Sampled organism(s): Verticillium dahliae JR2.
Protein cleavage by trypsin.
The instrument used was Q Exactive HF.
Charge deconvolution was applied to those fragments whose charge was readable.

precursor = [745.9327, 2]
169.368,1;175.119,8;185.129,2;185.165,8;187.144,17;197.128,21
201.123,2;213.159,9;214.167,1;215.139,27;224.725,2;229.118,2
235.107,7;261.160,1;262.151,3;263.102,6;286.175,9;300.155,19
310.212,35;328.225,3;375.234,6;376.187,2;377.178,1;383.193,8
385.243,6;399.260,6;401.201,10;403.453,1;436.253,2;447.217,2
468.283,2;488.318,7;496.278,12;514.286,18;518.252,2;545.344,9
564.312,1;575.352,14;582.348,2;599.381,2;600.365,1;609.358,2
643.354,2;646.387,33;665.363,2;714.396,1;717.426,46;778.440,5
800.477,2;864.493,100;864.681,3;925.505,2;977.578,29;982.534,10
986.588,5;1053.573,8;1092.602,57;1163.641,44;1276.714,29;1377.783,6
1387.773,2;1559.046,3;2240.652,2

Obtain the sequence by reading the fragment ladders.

The precursor's neutral mass is 1489.851 Da, given m/z 745.9327 and charge 2+.

y ladder from the C-terminus, baseline water + proton = 19.018:
y1 175.119: +156.101 = R
y2 262.151: +87.032 = S
y3 375.234: +113.083 = L/I
y4 488.318: +113.084 = L/I
y5 575.352: +87.034 = S
y6 646.387: +71.035 = A
y7 717.426: +71.039 = A
y8 864.493: +147.067 = F
y9 977.578: +113.085 = L/I
y10 1092.602: +115.024 = D
y11 1163.641: +71.039 = A
y12 1276.714: +113.073 = L/I
Gap between the last y ion and the whole peptide (MH+): 214.14 = a gap, perhaps L/I + T

With a proton (1.007) as the starting point, the b ladder from the N-terminus reads:
b2 215.139: +214.132 = a gap, perhaps L/I + T
b3 328.225: +113.086 = L/I
b4 399.260: +71.035 = A
b5 514.286: +115.026 = D

Putting the steps together: [214.132 Da]LADLFAASLLSR. This is not a full sequence. Each L may be isoleucine.

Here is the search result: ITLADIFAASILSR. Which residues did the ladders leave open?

IT weighs 214.132, for the gap of 214.132.
Calculated mass 1489.850 Da; observed 1489.851 Da.

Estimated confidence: 99%
Peak annotations:
| m/z | ion |
|---|---|
| 175.119 | y1+ |
| 262.151 | y2+ |
| 375.234 | y3+ |
| 488.318 | y4+ |
| 575.352 | y5+ |
| 646.387 | y6+ |
| 717.426 | y7+ |
| 864.493 | y8+ |
| 977.578 | y9+ |
| 1092.602 | y10+ |
| 1163.641 | y11+ |
| 1276.714 | y12+ |
| 1377.783 | y13+ |
| 215.139 | b2+ |
| 328.225 | b3+ |
| 399.260 | b4+ |
| 514.286 | b5+ |
| 197.128 | b2-H2O+ |
| 310.212 | b3-H2O+ |
| 496.278 | b5-H2O+ |
| 609.358 | b6-H2O+ |
| 187.144 | a2+ |
| 185.129 | int. LA |
| 201.123 | int. SI |
| 229.118 | int. DI |
| 261.160 | int. IF |
| 286.175 | int. TLA |
| 300.155 | int. LAD |
| 376.187 | int. DIF |
| 385.243 | int. ASIL |
| 401.201 | int. TLAD |